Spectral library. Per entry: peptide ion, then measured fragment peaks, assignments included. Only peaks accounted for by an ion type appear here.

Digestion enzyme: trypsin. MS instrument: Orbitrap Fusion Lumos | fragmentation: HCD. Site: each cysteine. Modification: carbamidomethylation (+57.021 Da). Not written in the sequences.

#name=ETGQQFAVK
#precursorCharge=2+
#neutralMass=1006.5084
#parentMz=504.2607
MZ        Abundance annotation
-----------------------------
101.071   250       Imm-Q
120.080   347       Imm-F
129.102   813       y1-H2O
130.086   508       y1-NH3
147.112   999       y1
203.102   269       a2
213.086   292       b2-H2O
231.097   189       b2
246.180   340       y2
287.134   443       int TGQ
317.217   402       y3
380.702   446       y7-NH3++
398.165   222       b4-H2O
464.286   617       y4
575.320   265       y5-NH3
592.346   652       y5
703.376   243       y6-NH3
720.398   184       y6
760.396   207       y7-NH3
777.423   696       y7
Reliability: 0.99

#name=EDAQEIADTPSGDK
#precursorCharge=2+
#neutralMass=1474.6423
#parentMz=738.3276
MZ        Abundance annotation
-----------------------------
129.102   392       y1-H2O
147.113   119       y1
245.076   198       b2
298.103   138       b3-H2O
315.129   173       int DAQ
371.189   226       int QEI
426.161   180       b4-H2O
503.246   424       y5
555.204   184       b5-H2O
604.291   309       y6
719.318   159       y7
757.335   161       b7
790.357   999       y8
903.440   450       y9
1032.486  574       y10
Reliability: 0.99